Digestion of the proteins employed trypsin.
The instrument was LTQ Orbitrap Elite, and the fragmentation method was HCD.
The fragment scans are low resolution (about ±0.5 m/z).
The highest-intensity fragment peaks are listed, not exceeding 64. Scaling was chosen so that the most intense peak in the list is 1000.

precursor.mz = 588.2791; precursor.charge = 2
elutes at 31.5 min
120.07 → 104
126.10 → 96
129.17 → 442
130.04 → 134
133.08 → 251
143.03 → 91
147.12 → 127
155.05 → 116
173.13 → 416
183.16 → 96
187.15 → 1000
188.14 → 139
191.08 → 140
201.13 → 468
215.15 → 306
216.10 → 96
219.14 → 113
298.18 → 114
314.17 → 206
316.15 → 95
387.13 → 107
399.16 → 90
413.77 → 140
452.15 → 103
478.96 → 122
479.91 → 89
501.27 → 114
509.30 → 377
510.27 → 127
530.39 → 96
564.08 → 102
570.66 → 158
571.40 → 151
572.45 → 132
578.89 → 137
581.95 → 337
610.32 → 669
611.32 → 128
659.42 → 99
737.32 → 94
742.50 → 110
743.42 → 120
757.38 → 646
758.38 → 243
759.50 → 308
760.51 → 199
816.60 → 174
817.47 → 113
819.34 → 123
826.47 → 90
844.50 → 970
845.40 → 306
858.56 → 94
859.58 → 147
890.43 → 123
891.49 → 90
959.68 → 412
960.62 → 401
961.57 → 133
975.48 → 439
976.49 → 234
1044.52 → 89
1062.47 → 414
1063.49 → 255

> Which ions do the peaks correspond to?
y3 +NRY = 452.15; y4 +G = 509.30; y5 +T = 610.32; y6 +F = 757.38; y7 +S = 844.50; y8 +M = 975.48; y9 +S = 1062.47; b2 +LS = 201.13; y9-H2O = 1044.52; b2-H2O = 183.16; b3-H2O = 314.17; a2 = 173.13; immonium F = 120.07; y4+i = 510.27; y5+i = 611.32; y6+i = 758.38; y7+i = 845.40; y9+i = 1063.49

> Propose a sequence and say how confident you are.
  LSMSFTGNRY (prob. 99%)

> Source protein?
Uncharacterized protein (Ccel_2789, B8I7L6, Ruminiclostridium cellulolyticum), residues 35 to 44.

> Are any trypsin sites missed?
1 altogether: after R9.

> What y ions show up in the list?
y3, y4, y5, y6, y7, y8 and y9.

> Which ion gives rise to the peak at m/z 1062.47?
The ion y9 gives the peak at m/z 1062.47; it corresponds to the last 9 residues (SMSFTGNRY), charge 1+.